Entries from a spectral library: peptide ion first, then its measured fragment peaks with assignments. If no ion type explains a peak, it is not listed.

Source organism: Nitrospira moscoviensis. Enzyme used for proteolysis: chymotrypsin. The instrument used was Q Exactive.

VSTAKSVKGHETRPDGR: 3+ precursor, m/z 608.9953
mz:159.11 int:18 <a2>
mz:175.12 int:5 <y1>
mz:187.11 int:8 <b2>
mz:232.14 int:100 <y2>
mz:270.15 int:26 <b3-H2O>
mz:341.18 int:6 <b4-H2O>
mz:351.19 int:13 <y6++>
mz:444.22 int:6 <y4>
mz:470.24 int:8 <int. TRPD>
mz:512.75 int:9 <y9++>
mz:546.96 int:5 <y15+++>
mz:574.32 int:4 <b6>
mz:575.97 int:6 <y16+++>
mz:576.80 int:11 <y10++>
mz:626.33 int:9 <y11++>
mz:660.85 int:6 <y12-H2O++>
mz:669.85 int:39 <y12++>
mz:733.90 int:17 <y13++>
mz:769.41 int:10 <y14++>
mz:819.94 int:8 <y15++>
mz:820.44 int:11 <y15++ 13C>
ID confidence: high, 99%

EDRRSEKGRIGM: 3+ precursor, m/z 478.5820
mz:102.06 int:20 <a1>
mz:104.05 int:33 <immonium M>
mz:112.09 int:11 <immonium R-NH3>
mz:150.06 int:35 <y1>
mz:207.08 int:21 <y2>
mz:270.14 int:6 <b4-H2O++>
mz:279.14 int:17 <b4++>
mz:322.66 int:7 <b5++>
mz:373.18 int:11 <a3>
mz:387.18 int:13 <b6++>
mz:397.23 int:91 <y10+++>
mz:472.58 int:67 <precursor-H2O+++>
mz:472.91 int:100 <precursor-NH3+++>
mz:517.28 int:7 <y9++>
mz:533.29 int:39 <y5>
mz:549.28 int:12 <b9-NH3++>
mz:634.33 int:12 <b11-NH3++>
mz:661.38 int:26 <y6>
mz:790.42 int:7 <y7>
mz:877.45 int:9 <y8>
ID confidence: high, 99%

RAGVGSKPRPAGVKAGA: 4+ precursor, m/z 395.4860
mz:112.09 int:11 <immonium R-NH3>
mz:129.07 int:26 <y2-H2O>
mz:147.08 int:49 <y2>
mz:218.11 int:11 <y3>
mz:257.17 int:21 <a3>
mz:285.17 int:100 <b3>
mz:346.21 int:17 <y4>
mz:356.24 int:57 <a4>
mz:384.24 int:25 <b4>
mz:413.26 int:16 <a5>
mz:441.26 int:33 <b5>
mz:462.28 int:54 <y10++>
mz:500.30 int:47 <a6>
mz:528.29 int:34 <b6>
mz:567.83 int:12 <b12++>
ID confidence: high, 99%